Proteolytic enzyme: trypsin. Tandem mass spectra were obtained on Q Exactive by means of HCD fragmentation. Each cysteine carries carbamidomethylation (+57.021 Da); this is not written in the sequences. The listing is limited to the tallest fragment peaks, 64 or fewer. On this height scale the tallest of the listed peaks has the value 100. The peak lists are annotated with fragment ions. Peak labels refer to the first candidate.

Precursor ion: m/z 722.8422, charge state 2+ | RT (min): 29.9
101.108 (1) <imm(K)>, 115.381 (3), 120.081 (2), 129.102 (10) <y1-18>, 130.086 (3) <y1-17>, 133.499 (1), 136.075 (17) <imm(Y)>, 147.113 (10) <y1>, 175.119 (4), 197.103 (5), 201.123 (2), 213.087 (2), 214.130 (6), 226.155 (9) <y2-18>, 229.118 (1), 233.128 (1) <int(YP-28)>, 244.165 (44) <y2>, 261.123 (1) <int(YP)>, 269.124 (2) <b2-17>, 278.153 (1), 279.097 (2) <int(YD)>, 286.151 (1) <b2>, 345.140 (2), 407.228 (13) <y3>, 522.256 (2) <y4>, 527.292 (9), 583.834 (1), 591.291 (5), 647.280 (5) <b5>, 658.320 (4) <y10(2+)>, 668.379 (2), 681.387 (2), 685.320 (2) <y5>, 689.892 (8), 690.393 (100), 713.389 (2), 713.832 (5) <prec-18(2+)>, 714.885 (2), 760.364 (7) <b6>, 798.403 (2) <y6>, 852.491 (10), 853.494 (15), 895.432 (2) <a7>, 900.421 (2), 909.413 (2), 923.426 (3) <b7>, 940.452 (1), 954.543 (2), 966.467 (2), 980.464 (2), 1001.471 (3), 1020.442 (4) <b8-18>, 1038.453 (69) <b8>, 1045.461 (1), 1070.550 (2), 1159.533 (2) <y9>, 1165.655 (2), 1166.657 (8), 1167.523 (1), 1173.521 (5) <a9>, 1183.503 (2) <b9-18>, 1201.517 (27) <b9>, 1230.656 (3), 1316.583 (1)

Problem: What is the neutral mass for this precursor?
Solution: Subtract 1.00728 from the m/z and multiply the result by 2: 1443.670 Da.

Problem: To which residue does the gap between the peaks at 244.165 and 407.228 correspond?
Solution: It works out to 163.063, which fits tyrosine (Y) (residue mass 163.063).

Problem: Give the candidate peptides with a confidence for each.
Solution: ERMTELYDYPK, 99%

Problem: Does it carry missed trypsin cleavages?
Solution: Yes: after R2 (1 in all).